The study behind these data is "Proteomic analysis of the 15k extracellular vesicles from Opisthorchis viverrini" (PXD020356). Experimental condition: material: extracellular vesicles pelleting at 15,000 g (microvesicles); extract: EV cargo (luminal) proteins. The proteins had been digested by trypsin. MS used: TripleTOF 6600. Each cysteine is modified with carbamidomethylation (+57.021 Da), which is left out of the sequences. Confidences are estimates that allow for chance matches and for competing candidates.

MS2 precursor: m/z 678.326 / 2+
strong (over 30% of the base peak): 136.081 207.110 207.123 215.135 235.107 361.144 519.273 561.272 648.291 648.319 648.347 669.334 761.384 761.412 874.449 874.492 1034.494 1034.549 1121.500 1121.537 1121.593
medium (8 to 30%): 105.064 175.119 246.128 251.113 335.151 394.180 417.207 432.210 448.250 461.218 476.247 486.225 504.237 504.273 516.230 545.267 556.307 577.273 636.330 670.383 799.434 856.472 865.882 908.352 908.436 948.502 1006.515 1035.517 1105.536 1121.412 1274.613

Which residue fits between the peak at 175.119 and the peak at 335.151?
A gap of 160.032 fits cysteine (C) with carbamidomethylation, residue mass 160.031.

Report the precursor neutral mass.
Neutral mass = 2 × (m/z − 1.00728) = 1354.637 Da.

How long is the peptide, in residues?
Residues: 11.

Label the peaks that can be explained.
175.119 -> y(1), 335.151 -> y(2), 519.273 -> y(4), 648.319 -> y(5), 761.384 -> y(6), 874.492 -> y(7), 1034.494 -> y(8), 1121.537 -> y(9), 561.272 -> y(9) 2+, 235.107 -> b(2), 908.436 -> b(8), 856.472 -> y(7)-H2O, 207.110 -> a(2), 669.334 -> precursor-H2O 2+

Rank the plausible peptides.
  AYSCLIEALCR: 99%

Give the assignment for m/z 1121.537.
m/z 1121.537 is due to y(9), that is, the last 9 residues (SCLIEALCR), charge 1+.

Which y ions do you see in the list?
y1, y2, y4, y5, y6, y7, y8 and y9.

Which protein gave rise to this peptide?
40S ribosomal protein S12 (X801_08036, A0A1S8WP26), residues 54 to 64.